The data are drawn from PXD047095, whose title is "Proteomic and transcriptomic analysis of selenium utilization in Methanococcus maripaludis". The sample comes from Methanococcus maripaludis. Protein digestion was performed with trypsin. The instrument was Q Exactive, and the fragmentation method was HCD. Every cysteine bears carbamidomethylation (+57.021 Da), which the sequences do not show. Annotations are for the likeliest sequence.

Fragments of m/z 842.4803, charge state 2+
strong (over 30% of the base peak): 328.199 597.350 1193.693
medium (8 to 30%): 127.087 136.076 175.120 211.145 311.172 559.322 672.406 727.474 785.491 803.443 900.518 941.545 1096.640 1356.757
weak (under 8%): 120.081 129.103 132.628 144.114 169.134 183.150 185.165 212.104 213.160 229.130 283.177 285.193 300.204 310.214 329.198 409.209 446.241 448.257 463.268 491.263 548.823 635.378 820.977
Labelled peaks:
y1	175.120
y5	559.322
y6	672.406
y7	785.491
y8	900.518
y10	1096.640
y10^2	548.823
y11	1193.693
y11^2	597.350
y12	1356.757
b2	229.130
b3	328.199
b4	491.263
b2-NH3	212.104
b3-NH3	311.172
a1	144.114
a3	300.204
a4	463.268
int LP-CO	183.150
int LP	211.145
int PPVD	409.209
int PPVDIL	635.378
Imm-Y	136.076
Top hit: K[Carbamyl]GVYPPVDILPSLSR 90%
Theoretical neutral mass: 1682.9356 Da
Error: +6.2 ppm
Protein's organism: Methanococcus maripaludis
Observed mass: 1682.946 Da